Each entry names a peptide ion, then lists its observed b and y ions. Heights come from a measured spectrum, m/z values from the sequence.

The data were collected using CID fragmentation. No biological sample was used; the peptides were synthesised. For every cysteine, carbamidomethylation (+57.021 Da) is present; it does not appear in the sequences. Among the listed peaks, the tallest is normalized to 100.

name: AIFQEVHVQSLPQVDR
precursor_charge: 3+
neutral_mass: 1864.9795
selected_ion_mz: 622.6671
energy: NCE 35
x: [185.128,332.197,389.214,471.754,517.273,521.288,526.780,589.298,614.326,626.838,639.352,688.366,727.410,767.902,814.442,841.436,1139.584,1252.668]
rel_int: [5,5,2,2,2,2,5,15,49,5,12,5,2,24,12,100,2,5]
ann: ["b2","b3","y3","y8 2+","y4","y9 2+","b9 2+","b5","y5","b11 2+","y11 2+","b6","y6","y13 2+","y7","y14 2+","b10","b11"]

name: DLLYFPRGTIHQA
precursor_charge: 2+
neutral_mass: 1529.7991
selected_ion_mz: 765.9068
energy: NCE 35
x: [229.118,342.202,355.172,391.717,440.243,468.257,505.266,513.778,595.309,626.326,652.334,657.354,708.393,721.383,749.387,782.427,879.480,905.488,1026.548,1063.557,1176.641,1189.611,1302.695,1313.700]
rel_int: [6,17,9,1,2,1,11,8,24,3,33,41,32,100,2,3,62,4,42,6,37,23,3,28]
ann: ["b2","b3","y3","y7 2+","y8 2+","y4","b4","y9 2+","y10 2+","y6","b5","b11 2+","y12 2+","b12 2+","b6","y7","y8","b7","y9","b9","b10","y10","y11","b11"]

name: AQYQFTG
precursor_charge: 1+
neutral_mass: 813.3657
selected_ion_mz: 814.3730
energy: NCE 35
x: [324.155,363.166,452.214,491.225,615.277,638.293,739.341]
rel_int: [2,5,8,21,32,100,79]
ann: ["y3","b3","y4","b4","y5","b5","b6"]

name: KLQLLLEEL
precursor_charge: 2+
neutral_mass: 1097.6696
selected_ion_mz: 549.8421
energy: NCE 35
x: [242.186,261.145,355.252,370.245,390.187,419.773,483.329,484.295,503.271,596.413,616.355,709.497,729.439,838.540,857.498,967.582]
rel_int: [4,20,3,17,39,10,35,60,80,100,19,91,19,63,5,64]
ann: ["b2","y2","b6 2+","b3","y3","b7 2+","b4","b8 2+","y4","b5","y5","b6","y6","b7","y7","b8"]

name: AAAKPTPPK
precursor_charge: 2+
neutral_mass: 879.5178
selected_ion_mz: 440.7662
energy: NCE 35
x: [143.081,147.113,214.119,244.166,270.661,319.187,334.211,341.218,342.214,367.713,369.729,405.248,539.319,540.314,637.367,667.414,734.420,738.451,809.488]
rel_int: [10,5,6,29,3,16,14,73,19,10,46,41,100,70,16,16,3,31,2]
ann: ["b2","y1","b3","y2","b6 2+","b7 2+","y6 2+","y3","b4","b8 2+","y7 2+","y8 2+","y5","b6","b7","y6","b8","y7","y8"]

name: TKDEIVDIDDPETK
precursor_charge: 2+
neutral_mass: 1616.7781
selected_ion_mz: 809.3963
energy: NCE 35
x: [230.150,248.160,345.177,474.219,515.259,572.772,587.304,589.283,686.372,704.310,758.872,801.399,817.394,914.483,932.421,1029.510,1031.489,1144.537,1273.616,1370.632,1388.643,1471.680]
rel_int: [1,7,5,83,1,2,12,20,21,18,4,20,10,17,41,25,47,100,8,9,23,2]
ann: ["b2","y2","b3","b4","b9 2+","b10 2+","b5","y5","b6","y6","y13 2+","b7","y7","b8","y8","b9","y9","b10","y11","b12","y12","b13"]

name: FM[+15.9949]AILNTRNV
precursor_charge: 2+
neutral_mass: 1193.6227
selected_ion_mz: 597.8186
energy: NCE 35
x: [232.129,295.111,302.164,366.148,388.230,415.248,450.767,479.232,482.258,489.278,524.284,539.279,592.316,603.321,706.359,716.405,807.407,829.489,900.526,963.508,1047.562,1077.551]
rel_int: [6,31,6,38,12,2,26,51,13,28,11,100,1,26,8,98,5,35,99,18,2,13]
ann: ["y2","b2","y5 2+","b3","y3","y7 2+","y8 2+","b4","b8 2+","y4","y9 2+","b9 2+","b5","y5","b6","y6","b7","y7","y8","b8","y9","b9"]

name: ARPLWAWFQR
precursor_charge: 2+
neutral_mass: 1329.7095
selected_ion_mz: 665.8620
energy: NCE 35
x: [228.146,303.178,325.198,438.282,441.243,447.224,450.246,503.767,514.777,552.293,578.806,624.362,630.343,636.325,695.399,707.362,881.478,893.442,1006.526,1028.547,1103.578,1156.605]
rel_int: [16,2,13,9,2,10,5,1,20,18,4,8,10,12,9,14,16,20,3,10,100,16]
ann: ["b2","y2","b3","b4","b7 2+","y6 2+","y3","y7 2+","b8 2+","y8 2+","b9 2+","b5","y9 2+","y4","b6","y5","b7","y6","y7","b8","y8","b9"]

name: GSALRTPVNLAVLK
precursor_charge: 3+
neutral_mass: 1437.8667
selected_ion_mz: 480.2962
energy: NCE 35
x: [145.061,216.098,293.669,329.182,342.195,359.265,391.730,427.279,430.302,448.751,505.293,540.812,543.386,555.853,586.331,590.346,612.395,646.888,647.914,657.429,756.498,782.452,853.551]
rel_int: [2,2,2,5,2,2,19,7,7,4,3,2,4,21,3,3,45,1,100,24,2,2,1]
ann: ["b2","b3","b6 2+","b4","b7 2+","y3","b8 2+","y8 2+","y4","b9 2+","b10 2+","b11 2+","y5","y10 2+","b6","b12 2+","y11 2+","b13 2+","y12 2+","y6","y7","b8","y8"]

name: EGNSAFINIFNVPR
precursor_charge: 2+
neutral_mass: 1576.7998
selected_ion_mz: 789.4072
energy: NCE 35
x: [272.172,301.114,371.240,388.146,430.243,459.183,485.283,486.785,560.319,595.838,606.252,632.352,639.354,696.375,719.336,724.886,745.436,833.379,859.478,946.463,972.562,1093.531,1119.631,1190.668,1207.574,1277.700,1306.643]
rel_int: [37,1,14,3,2,8,28,7,4,4,8,78,4,8,14,10,34,4,100,21,61,8,62,22,10,4,38]
ann: ["y2","b3","y3","b4","y7 2+","b5","y4","y8 2+","y9 2+","y10 2+","b6","y5","y11 2+","y12 2+","b7","y13 2+","y6","b8","y7","b9","y8","b10","y9","y10","b11","y11","b12"]